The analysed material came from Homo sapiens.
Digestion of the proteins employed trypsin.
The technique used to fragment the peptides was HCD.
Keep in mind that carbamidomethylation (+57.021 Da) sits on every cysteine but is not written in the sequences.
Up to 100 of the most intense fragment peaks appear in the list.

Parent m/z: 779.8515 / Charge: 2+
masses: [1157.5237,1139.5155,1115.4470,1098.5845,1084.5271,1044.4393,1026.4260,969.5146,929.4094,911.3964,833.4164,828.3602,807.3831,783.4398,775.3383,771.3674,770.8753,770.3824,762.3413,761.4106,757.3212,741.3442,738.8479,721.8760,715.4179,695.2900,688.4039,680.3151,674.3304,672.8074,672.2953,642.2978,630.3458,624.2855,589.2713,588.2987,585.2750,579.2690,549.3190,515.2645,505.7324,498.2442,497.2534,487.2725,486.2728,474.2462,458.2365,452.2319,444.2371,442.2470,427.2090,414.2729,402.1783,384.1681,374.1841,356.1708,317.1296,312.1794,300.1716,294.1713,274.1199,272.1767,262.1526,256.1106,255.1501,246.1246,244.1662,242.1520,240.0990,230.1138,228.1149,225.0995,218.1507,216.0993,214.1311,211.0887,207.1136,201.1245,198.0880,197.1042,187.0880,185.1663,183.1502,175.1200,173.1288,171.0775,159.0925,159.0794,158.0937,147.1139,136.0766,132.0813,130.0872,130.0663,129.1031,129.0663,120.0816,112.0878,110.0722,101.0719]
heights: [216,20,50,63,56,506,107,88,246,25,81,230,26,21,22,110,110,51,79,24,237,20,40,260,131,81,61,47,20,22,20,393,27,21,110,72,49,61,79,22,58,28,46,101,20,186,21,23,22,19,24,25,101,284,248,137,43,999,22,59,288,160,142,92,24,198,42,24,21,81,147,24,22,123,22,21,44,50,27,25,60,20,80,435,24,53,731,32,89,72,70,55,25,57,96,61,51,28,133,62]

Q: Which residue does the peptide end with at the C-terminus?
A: Residue: arginine (R).

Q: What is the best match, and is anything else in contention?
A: GASWIDTADGSAN[Deamidated]HR - near certain, 99%

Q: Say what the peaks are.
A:
y1: 175.1200
y2: 312.1794
y3: 427.2090
y4: 498.2442
y5: 585.2750
y6: 642.2978
y7: 757.3212
y8: 828.3602
y9: 929.4094
y10: 1044.4393
y11: 1157.5237
y11++: 579.2690
b2: 129.0663
b3: 216.0993
b4: 402.1783
b5: 515.2645
y1-NH3: 158.0937
y2-H2O: 294.1713
y6-H2O: 624.2855
y9-H2O: 911.3964
y10-H2O: 1026.4260
y11-H2O: 1139.5155
b3-H2O: 198.0880
b4-H2O: 384.1681
b5-H2O: 497.2534
a2: 101.0719
a4: 374.1841
a5: 487.2725
internal SW-CO: 246.1246
internal SW-H2O: 256.1106
internal WI-CO: 272.1767
internal SW: 274.1199
internal WI: 300.1716
Imm-H: 110.0722
Imm-R-NH3: 112.0878
Imm-W: 159.0925